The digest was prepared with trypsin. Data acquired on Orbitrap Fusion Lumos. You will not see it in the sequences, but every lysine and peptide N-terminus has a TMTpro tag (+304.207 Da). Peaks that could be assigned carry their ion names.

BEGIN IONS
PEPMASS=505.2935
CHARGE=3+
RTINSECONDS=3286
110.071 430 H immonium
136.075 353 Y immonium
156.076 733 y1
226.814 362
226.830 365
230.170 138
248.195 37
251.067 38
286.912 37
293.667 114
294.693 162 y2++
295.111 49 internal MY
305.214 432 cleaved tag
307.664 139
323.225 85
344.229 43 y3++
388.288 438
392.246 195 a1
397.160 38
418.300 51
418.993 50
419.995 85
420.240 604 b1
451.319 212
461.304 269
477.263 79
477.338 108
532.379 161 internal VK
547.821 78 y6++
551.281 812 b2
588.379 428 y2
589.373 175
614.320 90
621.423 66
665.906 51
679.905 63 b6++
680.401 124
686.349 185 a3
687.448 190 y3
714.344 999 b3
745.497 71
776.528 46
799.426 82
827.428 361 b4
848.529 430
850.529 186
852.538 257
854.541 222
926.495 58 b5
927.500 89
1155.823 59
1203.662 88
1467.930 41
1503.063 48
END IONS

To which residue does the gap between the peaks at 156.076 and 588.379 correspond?
The difference is 432.303, which corresponds to lysine (K) with a TMTpro tag, residue mass 432.302.

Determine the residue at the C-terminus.
Histidine (H)

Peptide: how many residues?
7 amino acid residues.

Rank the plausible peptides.
1. N(deam)MYIVKH	99%

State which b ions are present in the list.
b1, b2, b3, b4, b5 and b6.

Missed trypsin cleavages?
The sequence shows 1: after K6.

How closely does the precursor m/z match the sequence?
Compared with the calculated m/z (505.2946), the error amounts to -2.2 ppm.